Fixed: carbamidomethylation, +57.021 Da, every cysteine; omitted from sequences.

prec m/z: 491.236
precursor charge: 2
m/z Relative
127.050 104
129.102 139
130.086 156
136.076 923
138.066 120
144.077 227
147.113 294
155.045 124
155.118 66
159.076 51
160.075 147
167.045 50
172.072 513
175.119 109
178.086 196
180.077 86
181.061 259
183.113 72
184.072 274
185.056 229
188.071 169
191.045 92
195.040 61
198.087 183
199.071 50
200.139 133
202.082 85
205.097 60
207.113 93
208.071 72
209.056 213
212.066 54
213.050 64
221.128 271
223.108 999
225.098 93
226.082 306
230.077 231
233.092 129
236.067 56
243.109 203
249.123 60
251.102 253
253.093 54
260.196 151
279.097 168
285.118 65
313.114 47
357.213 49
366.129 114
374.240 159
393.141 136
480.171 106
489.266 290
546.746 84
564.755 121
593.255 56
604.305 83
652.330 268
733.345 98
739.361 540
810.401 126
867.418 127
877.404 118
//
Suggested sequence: NGASYDNIK, 99%
Modified residues: none; Elemental formula: C41H64N12O16; Calculated mass: 980.4563 Da; Backbone bonds with an ion: 8 of 8; Neutral mass: 980.457 Da
Fragment assignments: 147.11 is y1, 260.20 is y2, 374.24 is y3, 489.27 is y4, 652.33 is y5, 739.36 is y6, 810.40 is y7, 867.42 is y8, 172.07 is b2, 243.11 is b3, 129.10 is y1-18, 130.09 is y1-17, 357.21 is y3-17, 155.05 is b2-17, 225.10 is b3-18, 226.08 is b3-17, 313.11 is b4-17, 144.08 is a2, 159.08 is int(AS), 202.08 is int(DN-28), 223.11 is int(SY-28), 230.08 is int(DN), 233.09 is int(SY-18), 251.10 is int(SY), 279.10 is int(YD), 366.13 is int(SYD), 393.14 is int(YDN), 480.17 is int(SYDN), 136.08 is Imm-Y

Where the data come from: The sample is from Mytilus galloprovincialis. Sample conditions: material: digestive gland. Enzyme: trypsin. Acquisition was done on LTQ Orbitrap Velos.